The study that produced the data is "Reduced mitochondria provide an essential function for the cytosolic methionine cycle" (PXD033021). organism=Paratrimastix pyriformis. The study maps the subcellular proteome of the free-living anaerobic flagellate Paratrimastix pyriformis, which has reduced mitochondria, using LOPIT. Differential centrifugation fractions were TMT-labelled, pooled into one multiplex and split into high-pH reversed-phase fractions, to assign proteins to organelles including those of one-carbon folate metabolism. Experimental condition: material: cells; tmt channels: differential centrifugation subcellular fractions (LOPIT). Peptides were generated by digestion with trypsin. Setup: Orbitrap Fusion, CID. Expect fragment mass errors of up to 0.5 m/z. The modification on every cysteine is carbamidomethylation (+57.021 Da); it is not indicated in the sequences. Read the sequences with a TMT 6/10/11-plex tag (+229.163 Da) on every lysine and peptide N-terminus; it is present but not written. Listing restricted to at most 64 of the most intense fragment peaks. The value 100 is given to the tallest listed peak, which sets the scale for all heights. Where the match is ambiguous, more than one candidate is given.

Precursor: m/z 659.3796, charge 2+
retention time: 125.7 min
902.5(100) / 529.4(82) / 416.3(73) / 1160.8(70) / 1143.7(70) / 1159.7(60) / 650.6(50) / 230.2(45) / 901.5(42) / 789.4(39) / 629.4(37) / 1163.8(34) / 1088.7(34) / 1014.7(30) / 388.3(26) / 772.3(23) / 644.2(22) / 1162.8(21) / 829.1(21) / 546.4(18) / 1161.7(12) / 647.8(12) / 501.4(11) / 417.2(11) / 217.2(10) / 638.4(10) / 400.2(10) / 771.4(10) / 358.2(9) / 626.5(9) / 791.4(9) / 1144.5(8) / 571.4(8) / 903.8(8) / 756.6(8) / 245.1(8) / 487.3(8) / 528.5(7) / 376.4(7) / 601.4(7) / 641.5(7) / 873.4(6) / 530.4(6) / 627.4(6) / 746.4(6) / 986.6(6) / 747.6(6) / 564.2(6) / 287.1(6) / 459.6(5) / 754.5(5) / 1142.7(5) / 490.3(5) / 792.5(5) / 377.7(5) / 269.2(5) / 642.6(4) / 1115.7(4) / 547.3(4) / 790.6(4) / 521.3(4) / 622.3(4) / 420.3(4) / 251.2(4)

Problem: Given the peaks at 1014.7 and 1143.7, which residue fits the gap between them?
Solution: Gap: 129.0 | Match: glutamate (E) | Residue mass: 129.0

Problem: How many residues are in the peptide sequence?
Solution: It contains 8 residues.

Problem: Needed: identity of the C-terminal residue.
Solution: Arginine, i.e. R.

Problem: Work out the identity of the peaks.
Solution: 902.5 y7; 529.4 b2; 416.3 b1; 1143.7 b7; 650.6 p-H2O 2+; 901.5 b5; 789.4 y6; 629.4 a3; 1014.7 b6; 388.3 a1; 772.3 y6-NH3; 546.4 y4-H2O; 501.4 a2; 400.2 y3-NH3; 771.4 y6-H2O; 1144.5 b7 M+1; 530.4 b2 M+1; 986.6 a6; 564.2 y4; 287.1 y2-NH3; 754.5 b4; 1115.7 a7; 790.6 y6 M+1

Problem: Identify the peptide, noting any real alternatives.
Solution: WLQPFLER
P(correct): 0.98
Lower-ranked matches: none in contention